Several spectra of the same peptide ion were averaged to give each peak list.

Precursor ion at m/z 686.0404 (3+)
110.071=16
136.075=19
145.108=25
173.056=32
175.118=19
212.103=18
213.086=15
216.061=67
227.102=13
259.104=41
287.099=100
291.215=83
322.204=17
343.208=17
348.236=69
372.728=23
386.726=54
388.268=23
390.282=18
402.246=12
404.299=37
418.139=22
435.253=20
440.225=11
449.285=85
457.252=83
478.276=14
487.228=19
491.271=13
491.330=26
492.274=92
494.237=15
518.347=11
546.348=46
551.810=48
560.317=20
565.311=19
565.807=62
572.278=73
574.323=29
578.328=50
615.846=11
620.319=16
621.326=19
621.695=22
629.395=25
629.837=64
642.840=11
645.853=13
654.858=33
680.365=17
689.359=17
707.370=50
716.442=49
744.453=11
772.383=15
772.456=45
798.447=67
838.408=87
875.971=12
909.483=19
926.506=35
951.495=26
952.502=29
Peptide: (itraq4)-K(itraq4)EPEPNFQLLDNPAR 0.99
PTMs: an iTRAQ 4-plex tag on the N-terminus and an iTRAQ 4-plex tag on K1 | Cleavages seen: 11 of 14 | Residues the ladder does not order: K1-E2, P13-A14
Assignments: y1 (175.118); y3 (343.208); y4 (457.252); y5 (572.278); y7 (798.447); y8 (926.506); y11++ (642.840); b2 (546.348); b3++ (322.204); b4++ (386.726); b5++ (435.253); b6++ (492.274); b7++ (565.807); b8++ (629.837); y4-NH3 (440.225); y8-NH3 (909.483); b8-NH3++ (621.326); a2 (518.347); precursor-NH3+++ (680.365); internal PNFQ (487.228); intact tag (145.108)

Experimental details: The specimen is from Plasmodium falciparum. Fragmentation by HCD.